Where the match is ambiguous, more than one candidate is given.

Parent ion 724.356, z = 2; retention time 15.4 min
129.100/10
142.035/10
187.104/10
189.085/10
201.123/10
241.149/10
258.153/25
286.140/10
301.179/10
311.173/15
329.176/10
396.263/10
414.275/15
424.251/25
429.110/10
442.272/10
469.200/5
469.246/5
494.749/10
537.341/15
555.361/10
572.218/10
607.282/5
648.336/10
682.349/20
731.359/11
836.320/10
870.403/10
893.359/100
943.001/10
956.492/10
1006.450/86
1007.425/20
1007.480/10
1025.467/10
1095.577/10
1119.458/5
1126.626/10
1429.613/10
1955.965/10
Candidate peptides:
- IGASIIGGC(+57.02)C(+57.02)GTGPK (prob. 60%)
Neutral mass: 1446.697 Da
Matched peaks: 201.123 [int SI] | 311.173 [b4-H2O] | 329.176 [b4] | 414.275 [a5] | 424.251 [b5-H2O] | 442.272 [b5] | 537.341 [b6-H2O] | 555.361 [b6] | 893.359 [y9] | 1006.450 [y10]

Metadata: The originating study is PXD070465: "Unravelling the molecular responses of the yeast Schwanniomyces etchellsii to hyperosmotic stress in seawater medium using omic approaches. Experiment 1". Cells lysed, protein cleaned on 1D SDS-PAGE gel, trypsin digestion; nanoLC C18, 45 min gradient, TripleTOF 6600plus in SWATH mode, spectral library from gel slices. The sample: organism: Schwanniomyces etchellsii; strain: CECT 11406; material: yeast cells. The digestion used trypsin. Instrument for these spectra: TripleTOF 6600+.